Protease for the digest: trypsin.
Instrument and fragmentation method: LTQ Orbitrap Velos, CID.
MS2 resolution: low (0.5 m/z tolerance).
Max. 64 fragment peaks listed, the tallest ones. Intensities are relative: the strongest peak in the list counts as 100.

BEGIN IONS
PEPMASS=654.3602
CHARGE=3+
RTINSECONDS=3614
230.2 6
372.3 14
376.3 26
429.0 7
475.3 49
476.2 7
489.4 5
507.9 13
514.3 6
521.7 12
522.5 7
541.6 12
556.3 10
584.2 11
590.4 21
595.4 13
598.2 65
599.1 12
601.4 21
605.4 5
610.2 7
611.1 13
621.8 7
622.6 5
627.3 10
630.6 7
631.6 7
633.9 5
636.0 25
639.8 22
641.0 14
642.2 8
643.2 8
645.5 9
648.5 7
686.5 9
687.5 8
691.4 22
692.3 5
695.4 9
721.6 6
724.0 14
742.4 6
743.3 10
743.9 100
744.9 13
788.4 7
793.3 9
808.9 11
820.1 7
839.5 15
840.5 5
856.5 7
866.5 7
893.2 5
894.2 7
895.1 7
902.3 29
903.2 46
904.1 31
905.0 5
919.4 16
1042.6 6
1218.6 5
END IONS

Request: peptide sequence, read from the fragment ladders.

The precursor appears at m/z 654.3602 with charge 3+; its neutral mass is 1960.059 Da.

y series (read from the C-terminus; start 19.018, water plus a proton):
y1 376.3: +357.3 = K(+229.16)
y2 475.3: +99.0 = V
y3 590.4: +115.1 = D
y4 691.4: +101.0 = T
y5 919.4: +228.0 = C(+125.05)
y7 1218.6: +299.2 = a gap that fits A + C(+125.05), or L/I + W (order open)
From the final y ion to the full peptide (MH+): 742.5 = a gap that fits K(+229.16) + R, after taking off the terminal +229.16 (order open)

The b series goes from the N-terminus, and its starting value is a proton (1.007):
b 856.5: +855.5 = a gap, not read here
b 1042.6: +186.1 = W

From b 856.5, y 1218.6 and the neutral mass: 113.0 = L/I

Putting the steps together: <742.5>LWC[Nethylmaleimide]TDVK[TMT6plex]. This is not a full sequence. Any L could be I.

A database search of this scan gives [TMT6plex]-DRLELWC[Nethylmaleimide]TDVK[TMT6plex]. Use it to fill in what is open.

The gap of 742.5 is [TMT6plex]-DRLE, calculated 742.418.
Calculated mass 1960.049 Da; observed 1960.059 Da.

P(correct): 99%
Fragment ions: b4^2 372.3 | y1 376.3 | b5^2 429.0 | y2 475.3 | y2 M+1 476.2 | b6^2 521.7 | y3 590.4 | b7-17^2 or b7-18^2 627.3 | b7^2 636.0 | b8^2 686.5 | y4 691.4 | y4 M+1 692.3 | b9^2 743.9 | b10^2 793.3 | y10^2 808.9 | b5-17 839.5 | b5-17 M+1 840.5 | b5 856.5 | y5 919.4 | b6 1042.6 | y7 1218.6